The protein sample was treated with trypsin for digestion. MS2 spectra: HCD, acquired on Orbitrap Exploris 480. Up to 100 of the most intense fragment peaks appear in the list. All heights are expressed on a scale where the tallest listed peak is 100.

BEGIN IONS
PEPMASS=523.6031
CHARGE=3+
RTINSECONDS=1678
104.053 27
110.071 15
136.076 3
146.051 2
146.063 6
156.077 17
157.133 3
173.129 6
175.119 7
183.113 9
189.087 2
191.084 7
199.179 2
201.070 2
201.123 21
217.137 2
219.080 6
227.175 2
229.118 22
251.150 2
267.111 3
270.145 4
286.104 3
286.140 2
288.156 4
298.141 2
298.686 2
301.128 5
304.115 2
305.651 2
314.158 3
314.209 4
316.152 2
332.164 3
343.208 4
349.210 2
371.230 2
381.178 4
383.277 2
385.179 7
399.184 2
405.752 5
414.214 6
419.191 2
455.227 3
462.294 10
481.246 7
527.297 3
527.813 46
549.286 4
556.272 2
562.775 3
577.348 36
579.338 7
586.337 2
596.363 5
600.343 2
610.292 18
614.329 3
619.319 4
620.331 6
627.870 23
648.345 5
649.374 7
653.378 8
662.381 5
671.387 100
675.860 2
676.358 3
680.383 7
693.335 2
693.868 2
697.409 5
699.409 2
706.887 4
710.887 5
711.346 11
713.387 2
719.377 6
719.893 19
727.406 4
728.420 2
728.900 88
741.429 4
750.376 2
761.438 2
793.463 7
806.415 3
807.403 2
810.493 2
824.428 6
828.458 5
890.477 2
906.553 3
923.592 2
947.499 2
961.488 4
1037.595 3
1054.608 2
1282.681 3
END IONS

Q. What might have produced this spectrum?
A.
#1 MSILYHLTPQTQH, 0.99

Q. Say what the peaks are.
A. immonium M (104.053), immonium H (110.071), immonium Y (136.076), y1 (156.077), a2 (191.084), b2-H2O (201.070), b2 (219.080), y2-NH3 (267.111), y5^2+ (305.651), b3-H2O (314.158), SIL internal (314.209), b3 (332.164), y3 (385.179), LYH internal (414.214), PQTQ internal (455.227), y8^2+ (481.246), ILYH internal (527.297), y9^2+ (562.775), y5 (610.292), y10^2+ (619.319), y11^2+ (675.860), y11^2+ M+1 (676.358), y6-H2O (693.335), y6 (711.346), y12^2+ (719.377), y7-H2O (806.415), y7-NH3 (807.403), y7 (824.428), y8 (961.488)
Likely interfering peptide: IDSTVMLLTPRPAR/3 at m/z 523.97, with y1 (175.119), b2 (229.118), b3 (316.152), y3 (343.208), y5 (596.363), y6 (697.409), y7 (810.493)